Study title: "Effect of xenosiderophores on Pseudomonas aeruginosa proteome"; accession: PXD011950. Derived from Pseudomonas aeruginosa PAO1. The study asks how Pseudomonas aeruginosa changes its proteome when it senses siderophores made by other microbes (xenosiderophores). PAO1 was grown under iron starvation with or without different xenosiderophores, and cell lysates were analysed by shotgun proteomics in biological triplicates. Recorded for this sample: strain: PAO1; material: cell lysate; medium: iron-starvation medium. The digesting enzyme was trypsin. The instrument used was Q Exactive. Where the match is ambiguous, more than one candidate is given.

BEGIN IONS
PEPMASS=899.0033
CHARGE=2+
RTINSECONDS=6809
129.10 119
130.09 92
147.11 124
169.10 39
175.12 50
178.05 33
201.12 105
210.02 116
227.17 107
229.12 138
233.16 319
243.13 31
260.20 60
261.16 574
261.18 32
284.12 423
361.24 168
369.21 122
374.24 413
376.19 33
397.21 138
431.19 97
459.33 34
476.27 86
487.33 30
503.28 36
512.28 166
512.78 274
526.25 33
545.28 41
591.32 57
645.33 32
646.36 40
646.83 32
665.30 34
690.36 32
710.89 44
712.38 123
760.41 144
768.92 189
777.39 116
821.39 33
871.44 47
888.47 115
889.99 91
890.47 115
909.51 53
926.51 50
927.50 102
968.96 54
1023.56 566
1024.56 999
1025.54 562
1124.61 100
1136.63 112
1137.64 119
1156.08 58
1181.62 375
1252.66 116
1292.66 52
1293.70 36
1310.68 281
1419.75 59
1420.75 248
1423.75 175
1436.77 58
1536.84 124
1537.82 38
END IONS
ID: FLLLEGVHQNAVDTLK - 99%
Theoretical neutral mass: 1795.9832 Da
Share of listed intensity explained: 51%
Protein: D-3-phosphoglycerate dehydrogenase (serA, Q9I6H5)
Position in protein: 13-28
Residues whose order the peaks leave open: F1-L2, N10-V12
Annotated peaks: 129.10 -> y1-18 | 130.09 -> y1-17 | 147.11 -> y1 | 227.17 -> int LL | 233.16 -> a2 | 243.13 -> int LE | 260.20 -> y2 | 261.16 -> b2 | 361.24 -> y3 | 374.24 -> b3 | 459.33 -> a4 | 476.27 -> y4 | 487.33 -> b4 | 591.32 -> y11^2+ | 646.83 -> y12-18^2+ | 712.38 -> y13^2+ | 760.41 -> y7 | 768.92 -> y14^2+ | 871.44 -> y8-17 | 888.47 -> y8 | 889.99 -> parent-18^2+ | 890.47 -> parent-17^2+ | 909.51 -> b8 | 1025.54 -> y9 | 1124.61 -> y10 | 1181.62 -> y11 | 1292.66 -> y12-18 | 1310.68 -> y12 | 1419.75 -> b13-17 | 1423.75 -> y13 | 1436.77 -> b13 | 1536.84 -> y14 | 1537.82 -> b14